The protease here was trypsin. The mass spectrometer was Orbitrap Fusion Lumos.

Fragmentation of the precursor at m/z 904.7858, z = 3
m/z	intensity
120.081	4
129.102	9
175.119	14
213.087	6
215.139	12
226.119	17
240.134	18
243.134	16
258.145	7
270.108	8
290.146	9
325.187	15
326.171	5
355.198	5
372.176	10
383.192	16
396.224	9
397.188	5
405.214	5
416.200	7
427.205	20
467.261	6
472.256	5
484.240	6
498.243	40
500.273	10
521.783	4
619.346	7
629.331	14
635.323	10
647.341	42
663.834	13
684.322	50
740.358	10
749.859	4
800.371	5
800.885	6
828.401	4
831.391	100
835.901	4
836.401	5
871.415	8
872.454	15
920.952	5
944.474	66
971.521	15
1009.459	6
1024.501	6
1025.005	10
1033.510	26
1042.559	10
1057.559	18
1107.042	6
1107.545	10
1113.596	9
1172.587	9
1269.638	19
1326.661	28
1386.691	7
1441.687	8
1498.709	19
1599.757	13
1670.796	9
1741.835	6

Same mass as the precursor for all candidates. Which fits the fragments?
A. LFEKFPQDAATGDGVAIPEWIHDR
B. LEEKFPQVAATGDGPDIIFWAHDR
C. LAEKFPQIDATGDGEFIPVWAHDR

Select B (LEEKFPQVAATGDGPDIIFWAHDR).

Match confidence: 0.99
Peak labels: 175.12 (y1) | 290.15 (y2) | 427.21 (y3) | 498.24 (y4) | 684.32 (y5) | 831.39 (y6) | 416.20 (y6++) | 944.47 (y7) | 1057.56 (y8) | 1172.59 (y9) | 1269.64 (y10) | 635.32 (y10++) | 1326.66 (y11) | 663.83 (y11++) | 1441.69 (y12) | 1498.71 (y13) | 749.86 (y13++) | 1599.76 (y14) | 1670.80 (y15) | 835.90 (y15++) | 1741.84 (y16) | 871.42 (y16++) | 920.95 (y17++) | 1033.51 (y19++) | 1107.04 (y20++) | 243.13 (b2) | 372.18 (b3) | 500.27 (b4) | 647.34 (b5) | 872.45 (b7) | 971.52 (b8) | 1042.56 (b9) | 521.78 (b9++) | 1113.60 (b10) | 1386.69 (b13) | 828.40 (b16++) | 1024.50 (y19-H2O++) | 1025.01 (y19-NH3++) | 629.33 (b5-H2O) | 215.14 (a2) | 619.35 (a5) | 213.09 (PD internal) | 226.12 (PQ internal) | 240.13 (EK-H2O internal) | 258.15 (EK internal) | 270.11 (DGP internal) | 325.19 (PQV internal) | 326.17 (PDI internal) | 383.19 (GPDI internal) | 396.22 (PQVA internal) | 405.21 (EKF internal) | 467.26 (PQVAA internal) | 472.26 (FPQV internal) | 120.08 (Imm-F) | 836.40 (y15++ isotope) | 1107.55 (y20++ isotope)